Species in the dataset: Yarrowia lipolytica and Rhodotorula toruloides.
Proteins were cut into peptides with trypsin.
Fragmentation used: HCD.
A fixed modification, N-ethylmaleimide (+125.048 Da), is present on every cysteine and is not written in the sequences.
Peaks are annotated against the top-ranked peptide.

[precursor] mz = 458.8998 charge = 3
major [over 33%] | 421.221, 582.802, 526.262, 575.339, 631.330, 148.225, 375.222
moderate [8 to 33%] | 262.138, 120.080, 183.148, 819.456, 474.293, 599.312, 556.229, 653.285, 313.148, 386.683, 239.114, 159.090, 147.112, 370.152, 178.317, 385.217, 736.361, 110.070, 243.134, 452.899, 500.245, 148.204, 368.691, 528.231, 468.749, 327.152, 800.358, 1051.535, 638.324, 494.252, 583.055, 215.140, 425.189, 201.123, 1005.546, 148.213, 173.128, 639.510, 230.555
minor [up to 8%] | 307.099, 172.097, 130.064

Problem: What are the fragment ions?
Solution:
ion	m/z
y1	147.112
y2	262.138
y3	375.222
y4	474.293
y5	575.339
y7	819.456
y8	1005.546
b3	370.152
b4	556.229
b5	653.285
b5++	327.152
b6	800.358
precursor-H2O+++	452.899
int. THW	425.189
Imm-H	110.070
Imm-F	120.080
Imm-W	159.090

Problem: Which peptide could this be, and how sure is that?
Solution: MTHWPFTVIDK (99%)

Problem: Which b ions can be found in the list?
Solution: b3, b4, b5 and b6.

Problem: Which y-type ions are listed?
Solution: y1, y2, y3, y4, y5, y7 and y8.

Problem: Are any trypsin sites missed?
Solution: No missed sites.

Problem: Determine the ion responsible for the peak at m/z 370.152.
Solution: At m/z 370.152 the ion is b3, which denotes the first 3 residues (MTH), charge 1+.